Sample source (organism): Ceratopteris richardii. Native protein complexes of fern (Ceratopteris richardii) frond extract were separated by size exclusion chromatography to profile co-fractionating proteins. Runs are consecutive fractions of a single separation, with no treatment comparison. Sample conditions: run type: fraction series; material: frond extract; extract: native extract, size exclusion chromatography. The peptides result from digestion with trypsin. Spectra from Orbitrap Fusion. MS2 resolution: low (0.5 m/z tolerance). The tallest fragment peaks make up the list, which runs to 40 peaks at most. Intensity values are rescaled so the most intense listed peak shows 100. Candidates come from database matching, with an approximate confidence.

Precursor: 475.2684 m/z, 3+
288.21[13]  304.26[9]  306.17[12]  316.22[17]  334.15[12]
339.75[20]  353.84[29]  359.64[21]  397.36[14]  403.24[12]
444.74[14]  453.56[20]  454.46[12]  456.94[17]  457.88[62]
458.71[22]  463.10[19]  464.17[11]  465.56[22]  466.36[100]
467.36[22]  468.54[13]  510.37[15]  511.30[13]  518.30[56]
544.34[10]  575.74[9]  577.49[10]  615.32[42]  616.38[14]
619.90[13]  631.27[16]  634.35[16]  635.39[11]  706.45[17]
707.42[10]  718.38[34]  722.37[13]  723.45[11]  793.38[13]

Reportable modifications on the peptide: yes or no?
None.

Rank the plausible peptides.
GKPNIPVSIDDIR (99%)

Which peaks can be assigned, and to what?
y2 at 288.21; b6++ at 304.26; y5++ at 316.22; b7++ at 353.84; y6++ at 359.64; b8++ or b4 at 397.36; y3 at 403.24; y8++ at 457.88; b5 at 510.37; y4 at 518.30; y11++ at 619.90; y5 at 631.27; b7 at 706.45; b7 13C at 707.42; y6 at 718.38; b8 at 793.38

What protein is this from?
Tyrosinase copper-binding domain-containing protein (KP509_24G040700, A0A8T2RX05), residues 527 to 539.